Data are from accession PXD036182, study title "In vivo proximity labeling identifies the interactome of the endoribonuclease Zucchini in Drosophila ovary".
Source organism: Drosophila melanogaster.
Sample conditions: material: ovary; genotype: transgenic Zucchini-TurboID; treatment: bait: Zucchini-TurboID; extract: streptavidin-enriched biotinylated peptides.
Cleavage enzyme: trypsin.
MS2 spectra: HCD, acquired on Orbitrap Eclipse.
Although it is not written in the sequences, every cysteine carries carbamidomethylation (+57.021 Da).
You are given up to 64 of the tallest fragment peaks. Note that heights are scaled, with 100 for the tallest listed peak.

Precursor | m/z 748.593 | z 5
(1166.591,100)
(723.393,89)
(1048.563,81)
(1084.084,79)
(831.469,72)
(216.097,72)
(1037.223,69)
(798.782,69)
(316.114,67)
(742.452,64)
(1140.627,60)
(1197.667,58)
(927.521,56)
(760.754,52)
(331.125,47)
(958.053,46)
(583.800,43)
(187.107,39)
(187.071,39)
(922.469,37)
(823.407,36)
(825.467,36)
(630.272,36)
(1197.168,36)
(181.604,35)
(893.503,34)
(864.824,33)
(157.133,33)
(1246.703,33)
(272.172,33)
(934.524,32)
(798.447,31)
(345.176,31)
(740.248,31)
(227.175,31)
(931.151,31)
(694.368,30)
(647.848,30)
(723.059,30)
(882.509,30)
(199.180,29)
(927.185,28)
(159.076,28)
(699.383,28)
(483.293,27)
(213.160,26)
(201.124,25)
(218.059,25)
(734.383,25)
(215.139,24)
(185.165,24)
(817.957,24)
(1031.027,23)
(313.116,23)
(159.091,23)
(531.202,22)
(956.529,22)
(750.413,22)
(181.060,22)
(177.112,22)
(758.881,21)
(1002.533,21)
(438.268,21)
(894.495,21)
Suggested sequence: SQDAEVGDGTTSVVLLAGEFLKQVKPFVEEGVHPR (0.99)
Modified residues: none
Monoisotopic mass: 3737.9265 Da
Bonds covered: 18 of 34
Organism: Drosophila melanogaster
Annotated peaks: 272.172 = y_2 | 694.368 = y_6 | 823.407 = y_7 | 922.469 = y_8 | 1166.591 = y_10 | 583.800 = y_10++ | 647.848 = y_11++ | 825.467 = y_14++ | 1048.563 = y_18++ | 699.383 = y_18+++ | 1084.084 = y_19++ | 723.059 = y_19+++ | 1140.627 = y_20++ | 760.754 = y_20+++ | 1197.168 = y_21++ | 798.447 = y_21+++ | 1246.703 = y_22++ | 831.469 = y_22+++ | 893.503 = y_24+++ | 927.185 = y_25+++ | 1037.223 = y_29+++ | 216.097 = b_2 | 331.125 = b_3 | 531.202 = b_5 | 630.272 = b_6 | 313.116 = b_3-H2O | 159.076 = GT internal | 185.165 = VL-CO internal | 187.071 = DA internal | 187.107 = SV internal | 199.180 = LL-CO internal | 213.160 = VL internal | 227.175 = LL internal | 316.114 = DAE internal | 798.782 = y_21+++ isotope | 927.521 = y_25+++ isotope | 1197.667 = y_21++ isotope